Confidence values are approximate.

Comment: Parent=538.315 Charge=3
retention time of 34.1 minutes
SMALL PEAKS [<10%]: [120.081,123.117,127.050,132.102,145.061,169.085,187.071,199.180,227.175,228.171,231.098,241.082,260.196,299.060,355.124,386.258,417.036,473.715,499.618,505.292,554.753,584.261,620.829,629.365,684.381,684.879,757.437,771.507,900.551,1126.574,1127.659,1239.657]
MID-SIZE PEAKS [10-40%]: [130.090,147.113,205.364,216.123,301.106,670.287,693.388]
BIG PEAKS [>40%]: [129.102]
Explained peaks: y1 at 147.113; y2 at 260.196; y6 at 771.507; y6^2 at 386.258; y7 at 900.551; y11^2 at 693.388; y12^2 at 757.437; y12^3 at 505.292; b2 at 228.171; b10^2 at 620.829; y1-H2O at 129.102; y11-H2O^2 at 684.381; y11-NH3^2 at 684.879
Sequence: VKEENLELRELLK (secure)
Monoisotopic mass: 1611.9196 Da
Share of listed intensity explained: 49%
Cleavages seen: 7 of 12
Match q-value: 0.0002
From protein: Toprim domain-containing protein (PF1867, Q8TZW0)
Position in protein: 172-184
Species: Pyrococcus furiosus
Observed mass: 1611.923 Da
Residues whose order the peaks leave open: E3-L6, L8-E10

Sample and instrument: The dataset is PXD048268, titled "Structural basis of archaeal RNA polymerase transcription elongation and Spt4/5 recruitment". The sample material stems from Pyrococcus furiosus. His-tag pulldown on MagneHis beads from lysed cells, acetone precipitation, SDS-PAGE with 23 gel slices, in-gel trypsin digestion, C18 nanoLC, Q Exactive HF DDA Top30; Mascot-merged results per lane. Experimental condition: strain: HisOnly; material: His-tag affinity eluate from cell lysate; genotype: plasmid expressing 6xHis-tag only; treatment: pulldown bait: His-tag only (control); time: 12 hours growth; medium: half-strength SME with yeast extract, peptone, pyruvate; setting: 95 °C, anaerobic. The peptides come from proteins digested with trypsin. The spectra were recorded on Q Exactive HF.